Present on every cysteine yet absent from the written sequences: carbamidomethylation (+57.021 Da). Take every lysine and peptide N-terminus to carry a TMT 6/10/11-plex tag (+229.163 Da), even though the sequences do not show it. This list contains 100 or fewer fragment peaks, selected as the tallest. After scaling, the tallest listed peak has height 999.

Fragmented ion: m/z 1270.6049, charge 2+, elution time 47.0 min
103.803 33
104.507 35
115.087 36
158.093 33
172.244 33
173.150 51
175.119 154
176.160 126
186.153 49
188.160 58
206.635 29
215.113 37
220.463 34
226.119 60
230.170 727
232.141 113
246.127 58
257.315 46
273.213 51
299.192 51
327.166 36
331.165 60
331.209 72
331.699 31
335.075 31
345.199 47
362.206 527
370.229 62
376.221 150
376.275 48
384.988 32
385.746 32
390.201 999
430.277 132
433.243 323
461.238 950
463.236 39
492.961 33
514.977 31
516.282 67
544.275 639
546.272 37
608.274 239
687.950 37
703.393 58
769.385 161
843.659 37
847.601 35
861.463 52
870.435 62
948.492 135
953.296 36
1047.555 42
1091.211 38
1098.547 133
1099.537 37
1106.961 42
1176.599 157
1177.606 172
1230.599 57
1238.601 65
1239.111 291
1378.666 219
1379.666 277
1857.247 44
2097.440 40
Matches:
1) CAM[Oxidation]PQTLDSDEVSSACIVVGR (confidence 0.99)
Formula: C100[13C]4H175N28[15N]O38S3; Share of listed intensity explained: 76%; Order not shown by the fragments: P4-D8, S9-D10, S14-A15, C16-I17
Peak labels:
158.09,y1-NH3+
175.12,y1+
215.11,y2-NH3+
226.12,int PQ
230.17,whole tag
232.14,y2+
327.17,int PQT
331.21,y3+
362.21,a1+
390.20,b1+
430.28,y4+
433.24,a2+
461.24,b2+
544.28,b3-CH4SO+
608.27,b3+
703.39,y6+
769.39,b5-CH4SO+
861.46,y8+
870.44,b6-CH4SO+
948.49,y9+
1047.56,y10+
1098.55,b8-CH4SO+
1176.60,y11+
1177.61,y11+ iso1
1238.60,prec-CH4SO++
1378.67,y13+
1379.67,y13+ iso1

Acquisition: The sample derives from Mus musculus. The sample: strain: C57BL/6 background; material: tibialis anterior muscle; health: mixed: healthy and Duchenne muscular dystrophy models; time: 16 weeks of age; multiplexed genotypes: wild type, mdx, mdx52 (3 mice each); fraction: IEF fraction 19. Digestion was done with trypsin. Fragment spectra were generated by HCD and measured on Q Exactive.